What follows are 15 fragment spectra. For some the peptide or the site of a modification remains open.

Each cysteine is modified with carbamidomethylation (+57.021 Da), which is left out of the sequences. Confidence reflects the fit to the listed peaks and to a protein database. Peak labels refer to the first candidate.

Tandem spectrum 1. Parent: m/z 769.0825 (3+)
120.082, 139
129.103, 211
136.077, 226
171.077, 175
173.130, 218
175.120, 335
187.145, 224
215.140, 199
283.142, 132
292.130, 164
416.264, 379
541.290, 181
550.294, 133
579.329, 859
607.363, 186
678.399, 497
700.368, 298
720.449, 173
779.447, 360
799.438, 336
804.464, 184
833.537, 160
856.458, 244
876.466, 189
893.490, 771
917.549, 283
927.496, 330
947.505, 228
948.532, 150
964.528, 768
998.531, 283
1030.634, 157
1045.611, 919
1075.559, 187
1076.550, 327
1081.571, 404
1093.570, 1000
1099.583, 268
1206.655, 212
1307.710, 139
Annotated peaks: 175.120 (y_1), 416.264 (y_4), 579.329 (y_5), 678.399 (y_6), 779.447 (y_7), 893.490 (y_8), 964.528 (y_9), 1093.570 (y_10), 1206.655 (y_11), 1307.710 (y_12), 700.368 (b_6), 799.438 (b_7), 856.458 (b_8), 927.496 (b_9), 998.531 (b_10), 1099.583 (b_11), 550.294 (b_11++), 876.466 (y_8-NH3), 947.505 (y_9-NH3), 1075.559 (y_10-H2O), 1076.550 (y_10-NH3), 1081.571 (b_11-H2O), 541.290 (b_11-H2O++), 187.145 (TI-CO internal), 215.140 (TI internal), 292.130 (YGA internal), 136.077 (imm Y)
Best match: KNEQSIVGAATIEANTVYGALR (0.99)

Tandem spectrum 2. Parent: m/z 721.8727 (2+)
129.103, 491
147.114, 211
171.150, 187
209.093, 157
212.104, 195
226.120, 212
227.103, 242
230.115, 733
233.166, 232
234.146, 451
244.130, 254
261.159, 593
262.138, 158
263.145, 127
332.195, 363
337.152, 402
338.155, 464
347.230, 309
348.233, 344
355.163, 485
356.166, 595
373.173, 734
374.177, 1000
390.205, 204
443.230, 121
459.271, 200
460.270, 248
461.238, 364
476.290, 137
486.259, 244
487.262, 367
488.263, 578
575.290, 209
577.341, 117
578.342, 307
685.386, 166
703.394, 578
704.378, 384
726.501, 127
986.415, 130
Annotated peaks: 147.114 (y_1), 476.290 (y_4), 129.103 (y_1-H2O), 171.150 (a_2)
Best match: VVSSM[Oxidation]FNSVSNKK (0.60)

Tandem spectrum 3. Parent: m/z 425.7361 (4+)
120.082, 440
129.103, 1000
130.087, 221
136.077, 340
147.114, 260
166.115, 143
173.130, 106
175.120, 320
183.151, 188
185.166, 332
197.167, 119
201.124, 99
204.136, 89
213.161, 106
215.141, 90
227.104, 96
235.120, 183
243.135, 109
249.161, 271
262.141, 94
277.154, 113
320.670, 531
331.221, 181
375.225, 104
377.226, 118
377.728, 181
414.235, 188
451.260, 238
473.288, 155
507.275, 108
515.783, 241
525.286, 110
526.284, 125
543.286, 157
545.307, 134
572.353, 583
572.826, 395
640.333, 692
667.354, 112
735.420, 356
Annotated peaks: 147.114 (y_1), 262.141 (y_2), 375.225 (y_3), 667.354 (y_11++), 129.103 (y_1-H2O), 130.087 (y_1-NH3)
Best match: LGVPHSLHQQLDLDK (0.90)

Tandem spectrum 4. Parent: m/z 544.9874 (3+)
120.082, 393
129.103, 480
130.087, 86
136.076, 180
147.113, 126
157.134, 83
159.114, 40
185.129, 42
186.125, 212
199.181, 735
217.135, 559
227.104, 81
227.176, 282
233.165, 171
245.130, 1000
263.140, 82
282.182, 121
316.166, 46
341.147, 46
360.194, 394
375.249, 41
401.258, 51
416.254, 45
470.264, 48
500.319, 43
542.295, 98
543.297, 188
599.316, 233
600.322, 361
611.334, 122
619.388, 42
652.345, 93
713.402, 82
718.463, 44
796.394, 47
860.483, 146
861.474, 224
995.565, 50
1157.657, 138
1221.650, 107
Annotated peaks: 147.113 (y_1), 619.388 (y_5), 718.463 (y_6), 995.565 (y_8), 1221.650 (y_10), 611.334 (y_10++), 227.176 (b_2), 129.103 (y_1-H2O), 130.087 (y_1-NH3), 1157.657 (y_10-CH4SO), 199.181 (a_2), 341.147 (PEN internal), 360.194 (VM[Oxidation]I internal), 136.076 (imm Y)
Best match: IIGKPENYVM[Oxidation]IVLK (0.90)

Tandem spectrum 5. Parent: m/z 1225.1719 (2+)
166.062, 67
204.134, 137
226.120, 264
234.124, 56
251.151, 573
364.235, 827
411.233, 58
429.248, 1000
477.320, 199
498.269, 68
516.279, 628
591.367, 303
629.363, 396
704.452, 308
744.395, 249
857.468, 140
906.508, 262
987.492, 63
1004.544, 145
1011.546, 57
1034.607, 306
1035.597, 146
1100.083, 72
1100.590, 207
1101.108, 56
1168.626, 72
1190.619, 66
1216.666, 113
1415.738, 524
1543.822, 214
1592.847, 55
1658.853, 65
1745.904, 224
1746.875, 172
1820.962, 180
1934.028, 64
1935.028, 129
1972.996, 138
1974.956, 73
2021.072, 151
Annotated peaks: 204.134 (y_2), 429.248 (y_4), 516.279 (y_5), 629.363 (y_6), 744.395 (y_7), 857.468 (y_8), 1004.544 (y_9), 1190.619 (y_10), 1415.738 (y_12), 1543.822 (y_13), 1658.853 (y_14), 1745.904 (y_15), 1972.996 (y_17), 1100.083 (y_19++), 1168.626 (y_20++), 251.151 (b_2), 364.235 (b_3), 477.320 (b_4), 591.367 (b_5), 704.452 (b_6), 906.508 (b_8), 1034.607 (b_9), 1592.847 (b_13), 1820.962 (b_15), 1934.028 (b_16), 2021.072 (b_17), 411.233 (y_4-H2O), 498.269 (y_5-H2O), 1216.666 (parent-NH3++), 226.120 (PQ internal), 1935.028 (b_16 iso1)
Best match: IHLINLSDKPQWFLDISPQGK (0.99)

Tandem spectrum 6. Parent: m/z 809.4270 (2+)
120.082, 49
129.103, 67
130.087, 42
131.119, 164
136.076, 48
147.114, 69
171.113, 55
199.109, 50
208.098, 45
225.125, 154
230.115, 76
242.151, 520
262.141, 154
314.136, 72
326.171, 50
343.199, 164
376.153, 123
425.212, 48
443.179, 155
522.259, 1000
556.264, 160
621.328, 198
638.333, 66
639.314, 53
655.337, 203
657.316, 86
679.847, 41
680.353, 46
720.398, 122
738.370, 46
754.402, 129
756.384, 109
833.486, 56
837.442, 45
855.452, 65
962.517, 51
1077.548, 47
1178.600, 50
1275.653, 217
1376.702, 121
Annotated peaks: 147.114 (y_1), 262.141 (y_2), 522.259 (y_4), 621.328 (y_5), 720.398 (y_6), 833.486 (y_7), 962.517 (y_8), 1077.548 (y_9), 1178.600 (y_10), 1275.653 (y_11), 638.333 (y_11++), 1376.702 (y_12), 242.151 (b_2), 343.199 (b_3), 129.103 (y_1-H2O), 130.087 (y_1-NH3), 679.847 (y_12-H2O++), 225.125 (b_2-NH3), 326.171 (b_3-NH3), 171.113 (TP-CO internal), 199.109 (TP internal), 230.115 (QT internal), 314.136 (PTD internal), 376.153 (PYD internal), 443.179 (PTDE internal), 556.264 (PTDEI internal), 655.337 (PTDEIV internal), 136.076 (imm Y), 680.353 (y_12-H2O++ iso1)
Best match: IQTPTDEIVVPYDK (0.99)

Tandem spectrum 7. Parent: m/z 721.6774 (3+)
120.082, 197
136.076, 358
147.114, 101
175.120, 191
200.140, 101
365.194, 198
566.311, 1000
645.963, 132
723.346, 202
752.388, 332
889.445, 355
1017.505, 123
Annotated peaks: 175.120 (y_1), 566.311 (y_4), 752.388 (y_5), 889.445 (y_6), 1017.505 (y_7), 645.963 (y_14+++), 365.194 (b_3), 200.140 (a_2), 120.082 (imm F), 136.076 (imm Y)
Best match: NLHMLQDMYQHWPFFR (0.90)

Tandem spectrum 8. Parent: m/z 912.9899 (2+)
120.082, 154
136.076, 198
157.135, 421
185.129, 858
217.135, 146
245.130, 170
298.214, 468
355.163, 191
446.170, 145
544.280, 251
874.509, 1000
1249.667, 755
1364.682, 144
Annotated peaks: 874.509 (y_8), 1249.667 (y_11), 1364.682 (y_12), 185.129 (b_2), 298.214 (b_3), 157.135 (a_2), 217.135 (PF-CO internal), 245.130 (PF internal), 544.280 (PFALD internal), 120.082 (imm F), 136.076 (imm Y)
Best match: ALIYDPFMPFALDIAK (0.90)

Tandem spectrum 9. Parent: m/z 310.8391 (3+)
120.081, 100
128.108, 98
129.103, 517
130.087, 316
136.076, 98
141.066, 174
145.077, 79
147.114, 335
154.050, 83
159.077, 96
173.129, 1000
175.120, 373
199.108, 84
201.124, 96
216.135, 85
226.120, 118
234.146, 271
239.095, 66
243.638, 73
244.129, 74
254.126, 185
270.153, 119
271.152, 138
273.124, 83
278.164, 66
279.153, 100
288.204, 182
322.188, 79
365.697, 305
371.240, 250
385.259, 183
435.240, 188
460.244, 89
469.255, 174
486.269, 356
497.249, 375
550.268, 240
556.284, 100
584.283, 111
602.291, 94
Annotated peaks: 147.114 (y_1), 234.146 (y_2), 460.244 (y_4), 365.697 (y_6++), 201.124 (b_2), 129.103 (y_1-H2O), 130.087 (y_1-NH3), 216.135 (y_2-H2O), 173.129 (a_2), 497.249 (NRPE internal)
Best match: SLNRPESK (0.99)

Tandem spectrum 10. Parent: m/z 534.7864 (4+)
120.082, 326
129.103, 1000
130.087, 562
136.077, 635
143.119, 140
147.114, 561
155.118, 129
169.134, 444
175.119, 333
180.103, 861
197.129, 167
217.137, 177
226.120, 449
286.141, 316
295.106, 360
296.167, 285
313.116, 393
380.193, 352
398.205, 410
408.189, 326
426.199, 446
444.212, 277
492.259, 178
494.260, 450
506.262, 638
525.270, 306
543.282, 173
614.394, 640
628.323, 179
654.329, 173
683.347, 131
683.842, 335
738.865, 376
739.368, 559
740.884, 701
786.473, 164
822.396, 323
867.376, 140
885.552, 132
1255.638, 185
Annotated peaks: 147.114 (y_1), 614.394 (y_5), 1255.638 (y_10), 628.323 (y_10++), 740.884 (y_12++), 494.260 (y_12+++), 444.212 (b_5), 543.282 (b_6), 129.103 (y_1-H2O), 130.087 (y_1-NH3), 683.347 (y_11-H2O++), 683.842 (y_11-NH3++), 313.116 (b_4-H2O), 426.199 (b_5-H2O), 525.270 (b_6-H2O), 120.082 (imm F)
Best match: EGGSIVLPQNEFNHPELKK (0.90)

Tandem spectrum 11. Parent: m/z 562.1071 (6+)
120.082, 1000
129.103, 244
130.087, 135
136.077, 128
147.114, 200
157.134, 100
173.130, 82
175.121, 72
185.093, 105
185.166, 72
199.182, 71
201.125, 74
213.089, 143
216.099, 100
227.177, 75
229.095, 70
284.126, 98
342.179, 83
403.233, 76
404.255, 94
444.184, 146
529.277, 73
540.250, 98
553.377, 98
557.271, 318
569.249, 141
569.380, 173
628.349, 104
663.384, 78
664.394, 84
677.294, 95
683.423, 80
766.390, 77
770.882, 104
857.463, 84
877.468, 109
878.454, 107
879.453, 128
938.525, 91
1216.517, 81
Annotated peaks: 147.114 (y_1), 404.255 (y_4), 628.349 (y_6), 1216.517 (y_11), 677.294 (y_12++), 216.099 (b_2), 444.184 (b_4), 557.271 (b_5), 129.103 (y_1-H2O), 130.087 (y_1-NH3), 540.250 (b_5-NH3), 529.277 (a_5), 173.130 (VT-CO internal), 185.093 (PD-CO internal), 201.125 (VT internal), 213.089 (PD internal), 229.095 (NN internal), 284.126 (PDA internal), 342.179 (NNL internal), 120.082 (imm F)
Best match: SQNNLFPDAIGHHVQGVTVHDGDWDSHGSIK (0.90)

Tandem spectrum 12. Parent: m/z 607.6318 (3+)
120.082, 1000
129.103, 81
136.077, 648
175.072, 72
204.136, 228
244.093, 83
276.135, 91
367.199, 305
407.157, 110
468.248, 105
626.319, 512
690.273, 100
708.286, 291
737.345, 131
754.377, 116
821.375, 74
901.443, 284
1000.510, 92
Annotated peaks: 204.136 (y_2), 367.199 (y_3), 468.248 (y_4), 626.319 (y_6), 754.377 (y_7), 901.443 (y_8), 1000.510 (y_9), 708.286 (b_6), 821.375 (b_7), 129.103 (y_1-H2O), 737.345 (y_7-NH3), 690.273 (b_6-H2O), 175.072 (a_2), 244.093 (QD internal), 276.135 (FQ internal), 407.157 (DYQ internal), 120.082 (imm F), 136.077 (imm Y)
Best match: SDYQDVIVFQSATYGK (0.99)

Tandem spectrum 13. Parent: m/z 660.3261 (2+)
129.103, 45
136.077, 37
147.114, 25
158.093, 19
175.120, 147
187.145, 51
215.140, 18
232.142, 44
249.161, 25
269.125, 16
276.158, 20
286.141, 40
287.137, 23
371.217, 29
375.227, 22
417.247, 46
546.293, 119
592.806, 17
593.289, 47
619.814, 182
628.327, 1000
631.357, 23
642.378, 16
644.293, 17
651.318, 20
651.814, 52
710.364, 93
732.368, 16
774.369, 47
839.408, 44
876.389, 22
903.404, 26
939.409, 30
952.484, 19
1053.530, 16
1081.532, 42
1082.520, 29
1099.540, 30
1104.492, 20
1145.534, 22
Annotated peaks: 175.120 (y_1), 417.247 (y_3), 546.293 (y_4), 774.369 (b_6), 903.404 (b_7), 1145.534 (b_9), 158.093 (y_1-NH3), 287.137 (y_2-NH3), 644.293 (y_5-NH3), 1099.540 (y_9-CH4SO), 710.364 (b_6-CH4SO), 839.408 (b_7-CH4SO), 1081.532 (b_9-CH4SO), 371.217 (a_3), 628.327 (parent-CH4SO++), 651.318 (parent-H2O++), 651.814 (parent-NH3++)
Best match: RQNM[Oxidation]LDEIER (0.90)

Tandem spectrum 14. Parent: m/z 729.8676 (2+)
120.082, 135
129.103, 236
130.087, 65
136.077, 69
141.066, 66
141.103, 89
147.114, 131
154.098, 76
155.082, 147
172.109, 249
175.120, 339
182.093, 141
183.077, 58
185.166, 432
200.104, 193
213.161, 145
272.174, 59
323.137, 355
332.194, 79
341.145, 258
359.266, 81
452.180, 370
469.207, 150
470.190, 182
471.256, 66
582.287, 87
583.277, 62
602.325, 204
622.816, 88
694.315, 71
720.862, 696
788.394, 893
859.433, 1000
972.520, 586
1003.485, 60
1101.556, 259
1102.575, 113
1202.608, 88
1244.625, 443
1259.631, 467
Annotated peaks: 175.120 (y_1), 602.325 (y_5), 788.394 (y_7), 859.433 (y_8), 972.520 (y_9), 1101.556 (y_10), 1202.608 (y_11), 1259.631 (y_12), 200.104 (b_2), 471.256 (y_4-NH3), 182.093 (b_2-H2O), 183.077 (b_2-NH3), 341.145 (b_4-NH3), 469.207 (b_5-H2O), 470.190 (b_5-NH3), 582.287 (b_6-H2O), 583.277 (b_6-NH3), 172.109 (a_2), 720.862 (parent-H2O++)
Best match: QAGTELAGENALER (0.99)

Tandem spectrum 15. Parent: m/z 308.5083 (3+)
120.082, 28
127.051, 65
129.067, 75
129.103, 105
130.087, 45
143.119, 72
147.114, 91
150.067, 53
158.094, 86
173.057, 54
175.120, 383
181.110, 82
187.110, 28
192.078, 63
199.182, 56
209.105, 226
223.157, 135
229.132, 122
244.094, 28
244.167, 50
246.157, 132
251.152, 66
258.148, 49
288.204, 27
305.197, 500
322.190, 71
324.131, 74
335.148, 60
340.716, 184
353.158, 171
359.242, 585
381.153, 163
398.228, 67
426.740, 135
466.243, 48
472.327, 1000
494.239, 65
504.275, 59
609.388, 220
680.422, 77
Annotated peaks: 175.120 (y_1), 246.157 (y_2), 359.242 (y_3), 472.327 (y_4), 609.388 (y_5), 305.197 (y_5++), 680.422 (y_6), 340.716 (y_6++), 398.228 (y_7++), 426.740 (y_8++), 129.067 (b_2), 244.094 (b_3), 158.094 (y_1-NH3), 229.132 (y_2-NH3), 173.057 (GD internal), 181.110 (AH-CO internal), 209.105 (AH internal), 223.157 (HI-CO internal), 251.152 (HI internal), 322.190 (AHI internal), 324.131 (DAH internal), 381.153 (GDAH internal)
Best match: AGDAHIIAR (0.99)

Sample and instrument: The sample derives from Arabidopsis thaliana. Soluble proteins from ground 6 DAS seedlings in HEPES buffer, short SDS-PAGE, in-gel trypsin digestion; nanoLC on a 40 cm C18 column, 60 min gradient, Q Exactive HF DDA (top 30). Proteins were cut into peptides with trypsin.